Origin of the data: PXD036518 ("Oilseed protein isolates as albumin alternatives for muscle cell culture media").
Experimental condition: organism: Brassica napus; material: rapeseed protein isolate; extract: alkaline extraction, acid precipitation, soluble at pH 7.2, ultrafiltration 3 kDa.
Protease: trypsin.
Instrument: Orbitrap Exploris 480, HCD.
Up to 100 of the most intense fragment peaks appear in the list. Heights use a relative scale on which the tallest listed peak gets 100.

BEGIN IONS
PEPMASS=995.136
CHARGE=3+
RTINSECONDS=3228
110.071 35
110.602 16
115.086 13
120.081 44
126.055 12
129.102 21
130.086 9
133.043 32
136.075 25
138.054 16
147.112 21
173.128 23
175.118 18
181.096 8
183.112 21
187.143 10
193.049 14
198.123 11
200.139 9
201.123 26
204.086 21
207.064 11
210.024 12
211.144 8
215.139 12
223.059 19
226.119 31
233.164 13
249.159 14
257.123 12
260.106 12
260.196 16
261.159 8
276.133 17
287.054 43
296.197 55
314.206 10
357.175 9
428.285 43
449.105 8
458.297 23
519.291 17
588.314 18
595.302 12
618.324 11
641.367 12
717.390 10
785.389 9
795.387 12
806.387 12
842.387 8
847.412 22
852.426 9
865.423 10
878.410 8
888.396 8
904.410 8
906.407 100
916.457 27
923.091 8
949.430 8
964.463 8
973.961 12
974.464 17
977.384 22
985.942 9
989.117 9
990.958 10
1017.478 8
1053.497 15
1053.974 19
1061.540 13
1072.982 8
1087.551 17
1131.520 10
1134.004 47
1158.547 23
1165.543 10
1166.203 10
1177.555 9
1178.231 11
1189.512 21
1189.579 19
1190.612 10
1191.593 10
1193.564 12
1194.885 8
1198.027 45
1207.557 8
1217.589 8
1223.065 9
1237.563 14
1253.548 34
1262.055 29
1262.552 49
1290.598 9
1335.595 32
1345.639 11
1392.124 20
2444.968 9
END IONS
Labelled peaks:
immonium F: 120.08
y1-18: 129.10
y1-17: 130.09
immonium C(cam): 133.04
y1: 147.11
a2: 173.13
b2-18: 183.11
b2: 201.12
y2: 260.20
b3-18: 296.20
b3: 314.21
y4: 428.29
y5: 588.31
b6: 717.39
y13^2+: 795.39
y7: 847.41
b14^2+: 904.41
y15^2+: 916.46
y16^2+: 973.96
y16^2+ isotope: 974.46
parent-18^3+: 989.12
y17^2+: 1053.97
y9: 1061.54
y18^2+: 1134.00
y10-18: 1158.55
b19-18^2+: 1189.51
y19^2+: 1198.03
y20-17^2+: 1253.55
y20^2+: 1262.06
y20^2+ isotope: 1262.55
y21^2+: 1335.60
y22^2+: 1392.12
Top hit: VTLFQQC(cam)C(cam)N(deam)ELRQEDTIC(cam)VC(cam)PALK
ID confidence: 0.75
Next best: VTLFQQC(cam)C(cam)NELRQ(deam)EDTIC(cam)VC(cam)PALK [0.10]
Neutral mass: 2982.386 Da